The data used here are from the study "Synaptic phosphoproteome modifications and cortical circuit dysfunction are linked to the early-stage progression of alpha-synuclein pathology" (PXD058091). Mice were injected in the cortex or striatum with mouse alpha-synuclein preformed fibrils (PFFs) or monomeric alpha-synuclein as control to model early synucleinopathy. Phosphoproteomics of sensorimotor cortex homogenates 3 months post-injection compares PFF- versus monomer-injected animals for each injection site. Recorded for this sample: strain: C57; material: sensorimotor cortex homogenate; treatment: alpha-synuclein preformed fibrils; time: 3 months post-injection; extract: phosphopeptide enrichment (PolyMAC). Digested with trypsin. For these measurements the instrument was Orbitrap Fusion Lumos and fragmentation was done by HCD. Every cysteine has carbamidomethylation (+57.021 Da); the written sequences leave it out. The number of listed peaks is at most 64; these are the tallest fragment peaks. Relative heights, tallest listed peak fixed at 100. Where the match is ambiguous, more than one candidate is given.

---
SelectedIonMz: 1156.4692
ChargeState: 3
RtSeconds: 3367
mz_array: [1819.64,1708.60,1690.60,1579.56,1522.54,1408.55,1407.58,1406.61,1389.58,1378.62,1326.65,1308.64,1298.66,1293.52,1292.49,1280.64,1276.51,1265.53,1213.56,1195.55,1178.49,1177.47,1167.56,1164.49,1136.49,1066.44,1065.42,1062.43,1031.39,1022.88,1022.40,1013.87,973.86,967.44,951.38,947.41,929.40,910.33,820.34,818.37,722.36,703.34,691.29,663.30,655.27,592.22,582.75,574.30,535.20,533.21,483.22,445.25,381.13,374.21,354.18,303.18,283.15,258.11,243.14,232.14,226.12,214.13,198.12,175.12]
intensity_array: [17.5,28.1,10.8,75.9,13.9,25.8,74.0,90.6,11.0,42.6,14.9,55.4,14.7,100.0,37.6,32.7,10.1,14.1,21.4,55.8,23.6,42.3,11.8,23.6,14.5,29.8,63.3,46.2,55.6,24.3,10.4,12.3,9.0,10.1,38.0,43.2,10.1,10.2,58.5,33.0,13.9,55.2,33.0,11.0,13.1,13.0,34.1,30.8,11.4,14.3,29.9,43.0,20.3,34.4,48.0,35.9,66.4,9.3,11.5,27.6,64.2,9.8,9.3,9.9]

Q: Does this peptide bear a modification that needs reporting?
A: Yes. Modification entry: phosphorylation on S3.

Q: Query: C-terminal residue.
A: Arginine, R.

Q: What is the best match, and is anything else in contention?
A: RGS[Phospho]PGGVEMNVELPQQEGDDDDDEDEEAAAGR (0.99)

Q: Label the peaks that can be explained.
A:
y1	175.12
internal-PQ-CO	198.12
b2	214.13
internal-PQ	226.12
y2	232.14
internal-QE	258.11
b3-H3PO4	283.15
y3	303.18
internal-PQQ	354.18
y4	374.21
b3	381.13
y5	445.25
internal-PQQE	483.22
b10(2+)	533.21
b5	535.20
y6	574.30
b11(2+)	582.75
b6	592.22
internal-PQQEGD	655.27
a7	663.30
b7	691.29
y7	703.34
b8-H3PO4	722.36
y8	818.37
b8	820.34
y17-NH3(2+)	910.33
y9-H2O	929.40
y9	947.41
b9	951.38
b10-H3PO4	967.44
y18-H2O(2+)	973.86
y19-NH3(2+)	1022.88
y19(2+)	1031.39
y10	1062.43
b10	1065.42
a11	1136.49
b11	1164.49
y11	1177.47
b12-H3PO4	1195.55
a12	1265.53
b12-NH3	1276.51
y12	1292.49
b12	1293.52
b13-H3PO4	1308.64
a13	1378.62
b13-NH3	1389.58
b13	1406.61
y14	1522.54
y15	1579.56
y16-H2O	1690.60
y16	1708.60
y17-NH3	1819.64

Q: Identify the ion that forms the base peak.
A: The ion b12 gives the peak at m/z 1293.52; it corresponds to the first 12 residues (RGSPGGVEMNVE), charge 1+.

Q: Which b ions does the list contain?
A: b2, b3, b5, b6, b7, b8, b9, b10, b11, b12 and b13.

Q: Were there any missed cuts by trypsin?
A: The count is 1, after R1.

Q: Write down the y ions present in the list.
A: y1, y2, y3, y4, y5, y6, y7, y8, y9, y10, y11, y12, y14, y15, y16 and y19.